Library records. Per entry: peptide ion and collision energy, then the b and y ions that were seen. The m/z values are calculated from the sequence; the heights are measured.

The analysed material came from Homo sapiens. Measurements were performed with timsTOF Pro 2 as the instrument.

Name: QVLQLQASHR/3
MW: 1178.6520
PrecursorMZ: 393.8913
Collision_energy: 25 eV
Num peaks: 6
312.178 21 y2
399.210 54 y3
470.247 100 y4
598.306 86 y5
711.390 46 y6
839.448 76 y7

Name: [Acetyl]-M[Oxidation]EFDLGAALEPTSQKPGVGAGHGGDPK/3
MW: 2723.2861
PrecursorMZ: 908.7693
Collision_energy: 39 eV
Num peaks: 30
319.096 28 b2
466.164 75 b3
581.191 44 b4
588.810 53 y13²⁺
667.316 25 y7
694.275 47 b5
696.355 36 y15²⁺
751.297 80 b6
795.374 28 y9
795.405 64 y17²⁺
822.334 17 b7
859.926 35 y18²⁺
887.422 14 b16²⁺
893.371 33 b8
894.443 54 y10
916.469 28 y19²⁺
951.464 25 y11
951.987 25 y20²⁺
987.506 26 y21²⁺
1006.455 4 b9
1016.016 38 y22²⁺
1048.517 32 y12
1072.558 100 y23²⁺
1130.072 39 y24²⁺
1135.498 43 b10
1176.612 22 y13
1183.558 36 b24²⁺
1203.606 36 y25²⁺
1241.071 35 b25²⁺
1268.127 36 y26²⁺

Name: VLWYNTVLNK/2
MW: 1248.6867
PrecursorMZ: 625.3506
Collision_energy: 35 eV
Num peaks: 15
213.160 34 b2
261.156 45 y2
374.240 57 y3
399.239 39 b3
473.308 32 y4
562.302 37 b4
574.356 43 y5
676.345 27 b5
688.399 68 y6
777.393 22 b6
851.462 100 y7
876.461 17 b7
1037.542 67 y8
1103.588 25 b9
1150.625 20 y9

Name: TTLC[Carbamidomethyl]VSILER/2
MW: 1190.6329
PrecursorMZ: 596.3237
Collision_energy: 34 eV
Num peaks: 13
304.162 16 y2
316.187 30 b3
417.246 48 y3
476.217 18 b4
530.330 25 y4
575.286 28 b5
617.362 95 y5
662.318 3 b6
716.430 79 y6
876.461 100 y7
888.486 17 b8
989.545 37 y8
1090.593 15 y9

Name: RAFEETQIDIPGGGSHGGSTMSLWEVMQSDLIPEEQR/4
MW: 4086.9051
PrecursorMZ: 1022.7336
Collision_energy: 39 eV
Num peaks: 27
303.178 36 y2
375.214 34 b3
432.220 19 y3
602.304 33 b10²⁺
607.804 32 y10²⁺
658.315 100 y5
673.324 36 y11²⁺
722.859 29 y12²⁺
734.347 3 b6
771.400 34 y6
779.878 25 b15²⁺
787.380 19 y13²⁺
884.484 20 y7
948.945 36 b19²⁺
999.511 18 y8
1064.990 14 b21²⁺
1086.543 13 y9
1090.516 14 b9
1108.505 38 b22²⁺
1165.047 27 b23²⁺
1203.600 31 b10
1214.601 29 y10
1258.087 28 b24²⁺
1322.609 16 b25²⁺
1345.642 6 y11
1372.143 27 b26²⁺
1437.663 3 b27²⁺

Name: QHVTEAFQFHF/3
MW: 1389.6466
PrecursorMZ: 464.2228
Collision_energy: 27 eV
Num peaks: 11
266.125 38 b2
289.640 100 y4²⁺
303.145 48 y2
365.193 60 b3
450.214 79 y3
466.241 40 b4
578.272 50 y4
595.283 69 b5
666.321 82 b6
725.341 99 y5
796.378 44 y6

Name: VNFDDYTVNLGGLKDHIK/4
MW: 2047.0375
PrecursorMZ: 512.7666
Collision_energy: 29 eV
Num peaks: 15
434.256 53 y8²⁺
476.214 28 b4
490.798 81 y9²⁺
512.283 34 y4
547.819 76 y10²⁺
591.241 100 b5
597.354 52 y11²⁺
640.378 51 y5
647.878 60 y12²⁺
753.462 25 y6
754.304 19 b6
810.483 35 y7
867.505 56 y8
980.589 14 y9
1094.632 26 y10

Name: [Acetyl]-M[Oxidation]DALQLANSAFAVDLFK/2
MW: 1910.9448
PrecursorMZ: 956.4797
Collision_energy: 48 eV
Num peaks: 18
294.181 57 y2
305.080 100 b2
376.117 61 b3
489.201 97 b4
522.292 49 y4
617.260 77 b5
621.361 66 y5
692.398 65 y6
730.344 42 b6
801.381 21 b7
839.466 37 y7
910.503 28 y8
997.535 36 y9
1002.456 54 b9
1111.578 63 y10
1182.615 61 y11
1295.699 44 y12
1423.758 38 y13

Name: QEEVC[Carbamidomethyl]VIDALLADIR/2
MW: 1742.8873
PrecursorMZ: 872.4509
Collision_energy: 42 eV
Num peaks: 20
288.203 49 y2
387.151 28 b3
403.230 33 y3
474.267 40 y4
486.219 35 b4
587.351 35 y5
646.250 38 b5
700.435 25 y6
745.319 21 b6
771.472 33 y7
858.403 25 b7
886.499 100 y8
973.430 25 b8
999.583 89 y9
1044.467 4 b9
1098.652 87 y10
1157.551 28 b10
1258.682 16 y11
1270.635 32 b11
1357.751 16 y12